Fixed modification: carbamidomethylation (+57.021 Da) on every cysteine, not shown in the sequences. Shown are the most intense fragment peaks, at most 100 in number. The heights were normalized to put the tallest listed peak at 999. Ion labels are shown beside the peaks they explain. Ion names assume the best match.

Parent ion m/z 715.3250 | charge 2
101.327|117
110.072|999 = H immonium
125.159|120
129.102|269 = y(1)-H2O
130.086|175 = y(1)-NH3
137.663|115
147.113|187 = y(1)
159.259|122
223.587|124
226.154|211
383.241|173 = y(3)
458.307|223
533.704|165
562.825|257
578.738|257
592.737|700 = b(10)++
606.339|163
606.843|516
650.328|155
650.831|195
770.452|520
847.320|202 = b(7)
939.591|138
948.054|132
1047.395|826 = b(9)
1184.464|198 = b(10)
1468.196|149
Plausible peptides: {"AEMDREDAEHVK": "fairly confident, 90%"}
PTMs: none; Elemental formula: C57H92N18O23S; Explained intensity: 50%; Backbone bonds with an ion: 4 of 11; Measured neutral mass: 1428.635 Da

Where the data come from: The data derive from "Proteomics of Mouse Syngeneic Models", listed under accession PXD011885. Sample organism: Mus musculus. The sample: strain: 4T1; tumor type: breast cancer; extract: membrane-enriched fraction. Protein cleavage by trypsin. MS instrument: Q Exactive | fragmentation: HCD.